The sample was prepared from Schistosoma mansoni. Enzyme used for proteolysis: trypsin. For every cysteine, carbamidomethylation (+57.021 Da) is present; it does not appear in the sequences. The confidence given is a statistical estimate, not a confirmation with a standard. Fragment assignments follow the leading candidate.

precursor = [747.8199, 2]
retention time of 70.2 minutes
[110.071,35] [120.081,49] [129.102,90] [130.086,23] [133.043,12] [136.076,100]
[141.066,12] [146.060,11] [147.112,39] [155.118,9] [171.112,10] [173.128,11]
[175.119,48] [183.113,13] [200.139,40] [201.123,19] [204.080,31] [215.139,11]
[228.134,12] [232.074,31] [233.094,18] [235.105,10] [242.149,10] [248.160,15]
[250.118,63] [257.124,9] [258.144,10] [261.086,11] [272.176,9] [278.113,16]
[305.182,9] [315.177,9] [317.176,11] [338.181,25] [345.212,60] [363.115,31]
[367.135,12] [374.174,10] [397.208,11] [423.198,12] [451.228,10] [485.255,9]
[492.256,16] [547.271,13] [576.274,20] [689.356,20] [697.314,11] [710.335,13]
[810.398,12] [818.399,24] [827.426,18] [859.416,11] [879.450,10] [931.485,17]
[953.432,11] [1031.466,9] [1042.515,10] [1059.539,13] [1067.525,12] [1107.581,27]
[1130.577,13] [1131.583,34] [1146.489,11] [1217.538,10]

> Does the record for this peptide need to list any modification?
None to report.

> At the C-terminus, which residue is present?
K = lysine.

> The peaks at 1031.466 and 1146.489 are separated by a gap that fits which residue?
The interval measures 115.023 and matches aspartate (D), residue mass 115.027.

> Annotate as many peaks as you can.
136.076	immonium Y
129.102	y1-H2O
250.118	a2
345.212	y3
120.081	immonium F
147.112	y1
130.086	y1-NH3
278.113	b2
248.160	y2
710.335	y6
547.271	y5
1146.489	y10
261.086	b2-NH3
1217.538	y11
1031.466	y9

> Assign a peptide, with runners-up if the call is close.
#1 NYADSSFYSDPTK 0.99
Apparently also in the isolation window: CAMAQIEIGQSER (2+, m/z 746.85): y1 175.119, b2 232.074, b3 363.115, y5 576.274, y6 689.356, y7 818.399, y8 931.485, y9 1059.539, y10 1130.577